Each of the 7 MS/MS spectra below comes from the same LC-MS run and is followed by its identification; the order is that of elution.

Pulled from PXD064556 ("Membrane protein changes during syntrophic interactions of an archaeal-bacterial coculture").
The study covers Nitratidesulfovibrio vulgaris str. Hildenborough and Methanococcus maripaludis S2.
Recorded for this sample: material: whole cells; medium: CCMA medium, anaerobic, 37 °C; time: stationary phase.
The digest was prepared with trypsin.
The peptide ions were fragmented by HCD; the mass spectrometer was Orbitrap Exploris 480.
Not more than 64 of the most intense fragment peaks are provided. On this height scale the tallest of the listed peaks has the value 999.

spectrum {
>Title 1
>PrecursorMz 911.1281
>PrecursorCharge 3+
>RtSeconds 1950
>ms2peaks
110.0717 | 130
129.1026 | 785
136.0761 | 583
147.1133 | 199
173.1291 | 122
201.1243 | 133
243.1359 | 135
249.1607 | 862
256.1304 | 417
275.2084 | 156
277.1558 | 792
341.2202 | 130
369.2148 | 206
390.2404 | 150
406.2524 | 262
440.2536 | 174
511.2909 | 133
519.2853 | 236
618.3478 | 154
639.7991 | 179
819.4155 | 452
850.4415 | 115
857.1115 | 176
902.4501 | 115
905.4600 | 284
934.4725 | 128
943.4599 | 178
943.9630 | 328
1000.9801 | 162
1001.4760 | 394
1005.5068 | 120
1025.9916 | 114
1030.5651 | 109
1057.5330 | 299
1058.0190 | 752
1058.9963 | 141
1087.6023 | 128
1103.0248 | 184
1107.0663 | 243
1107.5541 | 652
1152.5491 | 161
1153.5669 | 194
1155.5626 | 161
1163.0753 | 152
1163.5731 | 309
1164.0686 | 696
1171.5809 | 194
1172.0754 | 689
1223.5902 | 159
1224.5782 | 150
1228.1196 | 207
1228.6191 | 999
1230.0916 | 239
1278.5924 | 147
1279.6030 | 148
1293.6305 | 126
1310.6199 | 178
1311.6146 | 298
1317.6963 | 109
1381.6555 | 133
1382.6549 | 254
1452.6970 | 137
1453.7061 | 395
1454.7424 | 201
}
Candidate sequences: {"YLLEVLDNVTRHPESDLSEDMKK": "99%"}
Mods: none
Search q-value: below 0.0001
Source protein: Pyruvate carboxylase (DVU_1834, Q72B06)
Precursor neutral mass: 2730.362 Da
What each peak is: Imm-H 110.0717 | y(1)-H2O 129.1026 | Imm-Y 136.0761 | y(1) 147.1133 | a(2) 249.1607 | y(2) 275.2084 | b(2) 277.1558 | b(3) 390.2404 | y(3) 406.2524 | b(4) 519.2853 | b(5) 618.3478 | y(11)++ 639.7991 | y(7) 850.4415 | p-NH3+++ 905.4600 | y(16)-H2O++ 934.4725 | y(16)++ 943.4599 | y(16)++ M+1 943.9630 | y(17)++ 1000.9801 | y(18)++ 1057.5330 | y(19)++ 1107.0663 | y(20)-NH3++ 1163.0753 | b(20)++ 1163.5731 | b(20)++ M+1 1164.0686 | y(20)++ 1171.5809 | y(21)++ 1228.1196 | y(11) 1278.5924 | y(11) M+1 1279.6030
Likely co-fragmented peptide: SPAIAASAM(ox)ATVDELSGGR (2+, m/z 910.45): b(3) 256.1304 | b(4) 369.2148 | b(5) 440.2536 | b(6) 511.2909

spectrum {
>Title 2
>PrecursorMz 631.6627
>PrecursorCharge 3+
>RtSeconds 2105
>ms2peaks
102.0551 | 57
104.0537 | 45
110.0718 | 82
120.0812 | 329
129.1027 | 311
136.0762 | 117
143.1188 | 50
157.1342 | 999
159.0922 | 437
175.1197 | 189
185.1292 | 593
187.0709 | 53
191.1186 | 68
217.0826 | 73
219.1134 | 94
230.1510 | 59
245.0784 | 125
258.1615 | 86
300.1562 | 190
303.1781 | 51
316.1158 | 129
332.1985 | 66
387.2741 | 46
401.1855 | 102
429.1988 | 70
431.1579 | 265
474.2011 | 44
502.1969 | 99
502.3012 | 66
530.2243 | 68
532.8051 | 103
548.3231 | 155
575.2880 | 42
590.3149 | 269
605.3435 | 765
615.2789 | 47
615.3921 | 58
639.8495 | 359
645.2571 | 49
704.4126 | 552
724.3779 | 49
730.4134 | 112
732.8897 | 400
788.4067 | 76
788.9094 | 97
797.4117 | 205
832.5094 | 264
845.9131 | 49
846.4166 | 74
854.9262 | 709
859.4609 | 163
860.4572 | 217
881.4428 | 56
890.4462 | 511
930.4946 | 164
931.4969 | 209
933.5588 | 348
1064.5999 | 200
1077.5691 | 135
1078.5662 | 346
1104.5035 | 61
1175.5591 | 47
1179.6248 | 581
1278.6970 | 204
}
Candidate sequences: {"LADEWVDMTKVGPLYR": "99%"}
Mods: none
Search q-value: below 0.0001
Source protein: Methyl coenzyme M reductase, component A2 (atwA, Q6LZK7)
Precursor neutral mass: 1891.966 Da
What each peak is: Imm-E 102.0551 | Imm-M 104.0537 | Imm-Y 136.0762 | a(2) 157.1342 | Imm-W 159.0922 | y(1) 175.1197 | b(2) 185.1292 | internal AD 187.0709 | internal DE-CO 217.0826 | internal TK 230.1510 | internal DE 245.0784 | b(3) 300.1562 | y(5)++ 303.1781 | internal ADE 316.1158 | internal WVD 401.1855 | b(4) 429.1988 | internal DEW 431.1579 | internal ADEW 502.1969 | internal DEWV 530.2243 | y(9)++ 532.8051 | y(4) 548.3231 | y(10)++ 590.3149 | y(5) 605.3435 | b(5) 615.2789 | y(11)++ 639.8495 | y(6) 704.4126 | y(12)-NH3++ 724.3779 | y(12)++ 732.8897 | y(13)-H2O++ 788.4067 | y(13)-H2O++ M+1 788.9094 | y(13)++ 797.4117 | y(7) 832.5094 | y(14)-H2O++ 845.9131 | y(14)-NH3++ 846.4166 | y(14)++ 854.9262 | y(15)-H2O++ 881.4428 | y(15)++ 890.4462 | y(8) 933.5588 | y(9) 1064.5999 | y(10) 1179.6248 | y(11) 1278.6970
Likely co-fragmented peptide: AIFAEDIDVLR (2+, m/z 631.35): b(3) 332.1985 | y(3) 387.2741 | y(4) 502.3012 | y(6) 730.4134 | y(7) 859.4609 | y(8) 930.4946 | y(9) 1077.5691

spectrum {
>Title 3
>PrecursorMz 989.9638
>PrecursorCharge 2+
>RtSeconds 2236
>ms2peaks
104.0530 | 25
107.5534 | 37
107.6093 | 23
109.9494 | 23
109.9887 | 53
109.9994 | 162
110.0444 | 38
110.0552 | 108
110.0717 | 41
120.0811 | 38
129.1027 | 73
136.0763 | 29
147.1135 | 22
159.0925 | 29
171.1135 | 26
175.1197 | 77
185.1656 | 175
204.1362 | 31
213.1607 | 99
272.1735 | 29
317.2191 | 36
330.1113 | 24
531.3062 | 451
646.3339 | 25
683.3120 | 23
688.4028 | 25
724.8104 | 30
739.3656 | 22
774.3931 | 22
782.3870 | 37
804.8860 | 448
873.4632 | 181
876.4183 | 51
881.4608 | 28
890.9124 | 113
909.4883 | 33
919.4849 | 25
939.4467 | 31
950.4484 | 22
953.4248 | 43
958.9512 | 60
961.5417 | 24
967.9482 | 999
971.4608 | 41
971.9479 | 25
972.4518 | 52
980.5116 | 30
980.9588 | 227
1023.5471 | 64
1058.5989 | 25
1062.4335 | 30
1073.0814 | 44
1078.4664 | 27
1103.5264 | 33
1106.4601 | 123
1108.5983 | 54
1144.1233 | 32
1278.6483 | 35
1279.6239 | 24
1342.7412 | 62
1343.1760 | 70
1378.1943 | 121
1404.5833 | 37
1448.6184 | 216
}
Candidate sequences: {"TPGDMAFRDDVQDWLGR": "99%"}
Mods: none
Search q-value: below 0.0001
Source protein: Hydrogenase, putative (DVU_2399, Q729F2)
Precursor neutral mass: 1977.913 Da
What each peak is: Imm-M 104.0530 | Imm-F 120.0811 | Imm-W 159.0925 | a(2) 171.1135 | y(1) 175.1197 | y(4) 531.3062 | y(5) 646.3339 | b(13)++ 724.8104 | y(12)++ 739.3656 | y(6) 774.3931 | y(13)++ 804.8860 | y(7) 873.4632 | y(15)++ 890.9124 | y(16)++ 939.4467 | y(8)-NH3 971.4608 | p-H2O++ 980.9588 | a(10) 1078.4664 | y(9) 1103.5264 | b(10) 1106.4601 | b(13) 1448.6184

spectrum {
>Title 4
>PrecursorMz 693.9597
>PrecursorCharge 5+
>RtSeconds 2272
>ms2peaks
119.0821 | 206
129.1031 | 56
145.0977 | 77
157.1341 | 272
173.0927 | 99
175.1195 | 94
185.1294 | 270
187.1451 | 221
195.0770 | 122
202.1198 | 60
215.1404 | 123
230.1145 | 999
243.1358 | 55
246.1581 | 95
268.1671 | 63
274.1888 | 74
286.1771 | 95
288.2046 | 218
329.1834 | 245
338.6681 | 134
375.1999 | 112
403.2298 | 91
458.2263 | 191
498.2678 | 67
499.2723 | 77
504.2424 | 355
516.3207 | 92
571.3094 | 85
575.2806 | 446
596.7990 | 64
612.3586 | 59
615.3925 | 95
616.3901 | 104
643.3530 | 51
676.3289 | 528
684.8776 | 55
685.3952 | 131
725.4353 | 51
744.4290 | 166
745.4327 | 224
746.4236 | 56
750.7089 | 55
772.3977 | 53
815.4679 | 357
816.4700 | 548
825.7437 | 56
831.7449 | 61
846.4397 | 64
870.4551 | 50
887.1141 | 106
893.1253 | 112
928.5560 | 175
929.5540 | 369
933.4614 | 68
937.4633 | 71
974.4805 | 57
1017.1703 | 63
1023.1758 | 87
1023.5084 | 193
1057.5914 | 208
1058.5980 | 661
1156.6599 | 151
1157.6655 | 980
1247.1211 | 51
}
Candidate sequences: {"LATLEEELEGKIAEQDHRLEEVSGLTAEEAR": "90%"}
Mods: none
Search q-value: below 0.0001
Source protein: Ribonuclease Y (rny, Q728D2)
Precursor neutral mass: 3464.762 Da
What each peak is: a(2) 157.1341 | y(1) 175.1195 | b(2) 185.1294 | y(2) 246.1581 | b(3)-H2O 268.1671 | b(3) 286.1771 | y(6)++ 338.6681 | y(3) 375.1999 | y(4) 504.2424 | y(5) 575.2806 | y(6) 676.3289 | y(8) 846.4397 | b(24)+++ 893.1253 | y(9) 933.4614 | y(27)+++ 1023.1758 | b(18)-NH3++ 1023.5084
Likely co-fragmented peptide: TQVELAEVLDIR (2+, m/z 693.39): b(2) 230.1145 | y(2) 288.2046 | b(3) 329.1834 | y(3) 403.2298 | b(4) 458.2263 | b(5) 571.3094 | y(6) 744.4290 | y(7) 815.4679 | b(8) 870.4551 | y(8) 928.5560 | y(9) 1057.5914 | y(10) 1156.6599

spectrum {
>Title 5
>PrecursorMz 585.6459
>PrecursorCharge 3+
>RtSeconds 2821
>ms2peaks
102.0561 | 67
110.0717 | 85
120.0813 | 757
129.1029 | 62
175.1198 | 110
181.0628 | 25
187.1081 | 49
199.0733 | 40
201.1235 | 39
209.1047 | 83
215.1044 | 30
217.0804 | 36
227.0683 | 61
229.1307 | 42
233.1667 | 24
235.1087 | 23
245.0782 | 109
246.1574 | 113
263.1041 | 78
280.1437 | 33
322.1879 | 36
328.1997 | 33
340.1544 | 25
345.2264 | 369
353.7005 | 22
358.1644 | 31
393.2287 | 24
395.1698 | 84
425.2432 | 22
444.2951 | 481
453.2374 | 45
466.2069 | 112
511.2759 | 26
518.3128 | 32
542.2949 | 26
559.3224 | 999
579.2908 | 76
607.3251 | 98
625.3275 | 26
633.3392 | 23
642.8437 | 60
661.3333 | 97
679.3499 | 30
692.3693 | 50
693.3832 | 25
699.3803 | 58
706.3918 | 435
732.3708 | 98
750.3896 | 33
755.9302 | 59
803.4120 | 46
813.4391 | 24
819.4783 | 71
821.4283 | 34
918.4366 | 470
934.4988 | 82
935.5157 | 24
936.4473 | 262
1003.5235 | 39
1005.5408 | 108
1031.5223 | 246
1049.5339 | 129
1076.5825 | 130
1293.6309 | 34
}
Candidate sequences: {"EDLLAHAADLFDVVAR": "99%"}
Mods: none
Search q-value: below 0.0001
Source protein: Quinone oxidoreductase (qor, Q727V0)
Precursor neutral mass: 1753.916 Da
What each peak is: a(1) 102.0561 | Imm-H 110.0717 | Imm-F 120.0813 | y(1) 175.1198 | internal DV-CO 187.1081 | internal AH 209.1047 | internal DV 215.1044 | a(2) 217.0804 | b(2)-H2O 227.0683 | y(2)-NH3 229.1307 | internal FD-CO 235.1087 | b(2) 245.0782 | y(2) 246.1574 | internal FD 263.1041 | internal AHA 280.1437 | internal LAH 322.1879 | y(3)-NH3 328.1997 | b(3)-H2O 340.1544 | y(3) 345.2264 | y(6)++ 353.7005 | b(3) 358.1644 | internal LAHA 393.2287 | internal HAAD 395.1698 | y(4) 444.2951 | b(4)-H2O 453.2374 | y(5)-NH3 542.2949 | y(5) 559.3224 | y(11)++ 607.3251 | y(12)++ 642.8437 | b(6)-H2O 661.3333 | b(6) 679.3499 | y(13)++ 699.3803 | y(6) 706.3918 | b(7)-H2O 732.3708 | b(7) 750.3896 | y(14)++ 755.9302 | b(8)-H2O 803.4120 | y(15)++ 813.4391 | y(7) 819.4783 | b(8) 821.4283 | b(9)-H2O 918.4366 | y(8) 934.4988 | b(9) 936.4473 | y(9) 1005.5408 | b(10)-H2O 1031.5223 | b(10) 1049.5339 | y(10) 1076.5825 | b(12)-H2O 1293.6309

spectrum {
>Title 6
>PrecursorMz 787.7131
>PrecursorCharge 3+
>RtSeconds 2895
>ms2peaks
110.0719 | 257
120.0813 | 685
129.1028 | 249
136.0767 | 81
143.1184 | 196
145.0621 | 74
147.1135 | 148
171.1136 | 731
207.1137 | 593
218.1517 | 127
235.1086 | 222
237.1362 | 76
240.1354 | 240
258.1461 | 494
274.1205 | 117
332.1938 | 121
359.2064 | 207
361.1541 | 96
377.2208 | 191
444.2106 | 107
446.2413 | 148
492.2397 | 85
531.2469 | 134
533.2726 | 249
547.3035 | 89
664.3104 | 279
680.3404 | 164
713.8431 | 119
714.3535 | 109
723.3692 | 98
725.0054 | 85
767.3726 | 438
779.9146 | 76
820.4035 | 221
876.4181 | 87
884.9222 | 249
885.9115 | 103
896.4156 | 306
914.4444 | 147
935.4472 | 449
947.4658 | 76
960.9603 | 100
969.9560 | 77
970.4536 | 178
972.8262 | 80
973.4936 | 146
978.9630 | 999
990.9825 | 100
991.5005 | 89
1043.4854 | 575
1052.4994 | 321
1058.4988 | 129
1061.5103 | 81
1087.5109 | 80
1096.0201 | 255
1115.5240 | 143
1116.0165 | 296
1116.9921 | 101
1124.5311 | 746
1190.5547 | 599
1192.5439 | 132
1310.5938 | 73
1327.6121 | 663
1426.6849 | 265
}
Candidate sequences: {"IGSFSTENVVHFFESFSNNAK": "99%"}
Mods: none
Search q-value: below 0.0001
Source protein: Imidazoleglycerol-phosphate dehydratase (hisB, P60888)
Precursor neutral mass: 2360.117 Da
What each peak is: Imm-H 110.0719 | Imm-F 120.0813 | y(1)-H2O 129.1028 | a(2) 143.1184 | internal GS 145.0621 | y(1) 147.1135 | b(2) 171.1136 | internal SF-CO 207.1137 | y(2) 218.1517 | internal SF 235.1086 | internal VH 237.1362 | b(3)-H2O 240.1354 | b(3) 258.1461 | y(3) 332.1938 | internal TENV 444.2106 | y(4) 446.2413 | y(5) 533.2726 | y(11)++ 664.3104 | y(6) 680.3404 | y(12)++ 713.8431 | y(7) 767.3726 | y(14)++ 820.4035 | y(15)-NH3++ 876.4181 | y(15)++ 884.9222 | y(8) 896.4156 | b(9) 935.4472 | y(17)-H2O++ 969.9560 | y(17)-NH3++ 970.4536 | y(17)++ 978.9630 | y(9) 1043.4854 | y(18)++ 1052.4994 | y(19)-NH3++ 1087.5109 | y(19)++ 1096.0201 | y(20)-H2O++ 1115.5240 | y(20)-NH3++ 1116.0165 | y(20)++ 1124.5311 | y(10) 1190.5547 | y(11)-NH3 1310.5938 | y(11) 1327.6121 | y(12) 1426.6849

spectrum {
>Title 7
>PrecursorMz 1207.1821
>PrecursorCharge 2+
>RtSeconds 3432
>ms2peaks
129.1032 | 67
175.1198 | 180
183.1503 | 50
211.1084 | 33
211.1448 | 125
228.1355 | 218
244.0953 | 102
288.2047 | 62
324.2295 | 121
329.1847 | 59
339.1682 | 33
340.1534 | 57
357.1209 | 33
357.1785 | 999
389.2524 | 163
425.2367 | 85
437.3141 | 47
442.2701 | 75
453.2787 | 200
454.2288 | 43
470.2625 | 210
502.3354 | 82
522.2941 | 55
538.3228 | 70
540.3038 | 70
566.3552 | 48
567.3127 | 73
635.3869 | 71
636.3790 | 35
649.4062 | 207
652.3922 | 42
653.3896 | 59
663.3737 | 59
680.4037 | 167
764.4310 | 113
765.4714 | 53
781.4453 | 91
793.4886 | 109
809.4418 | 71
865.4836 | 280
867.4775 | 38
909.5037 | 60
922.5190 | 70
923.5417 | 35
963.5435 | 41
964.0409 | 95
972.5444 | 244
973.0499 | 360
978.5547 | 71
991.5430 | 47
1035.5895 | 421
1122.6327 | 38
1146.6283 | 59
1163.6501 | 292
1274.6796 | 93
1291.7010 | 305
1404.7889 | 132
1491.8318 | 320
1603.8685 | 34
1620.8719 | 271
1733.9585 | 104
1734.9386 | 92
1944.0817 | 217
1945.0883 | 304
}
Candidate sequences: {"INELPLLESLQQGITDFLTIR": "99%"}
Mods: none
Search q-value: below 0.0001
Source protein: Uncharacterized protein (DVU_2464, Q728Y8)
Precursor neutral mass: 2412.350 Da
What each peak is: y(1) 175.1198 | internal LP-CO 183.1503 | b(2)-NH3 211.1084 | internal LP 211.1448 | b(2) 228.1355 | internal NE 244.0953 | y(2) 288.2047 | internal LPL 324.2295 | a(3) 329.1847 | b(3)-H2O 339.1682 | b(3)-NH3 340.1534 | b(3) 357.1785 | y(3) 389.2524 | internal LPLL 437.3141 | a(4) 442.2701 | internal NELP 454.2288 | b(4) 470.2625 | y(4) 502.3354 | internal PLLES 540.3038 | b(5) 567.3127 | y(5) 649.4062 | internal PLLESL 653.3896 | b(6)-NH3 663.3737 | b(6) 680.4037 | y(6) 764.4310 | b(7) 793.4886 | y(7) 865.4836 | y(15)++ 867.4775 | b(8) 922.5190 | y(17)-H2O++ 963.5435 | y(17)-NH3++ 964.0409 | y(17)++ 972.5444 | y(17)++ M+1 973.0499 | y(8) 978.5547 | b(9)-H2O 991.5430 | y(9) 1035.5895 | b(10) 1122.6327 | y(10)-NH3 1146.6283 | y(10) 1163.6501 | y(11)-NH3 1274.6796 | y(11) 1291.7010 | y(12) 1404.7889 | y(13) 1491.8318 | y(14) 1620.8719 | y(15) 1733.9585 | y(17) 1944.0817 | y(17) M+1 1945.0883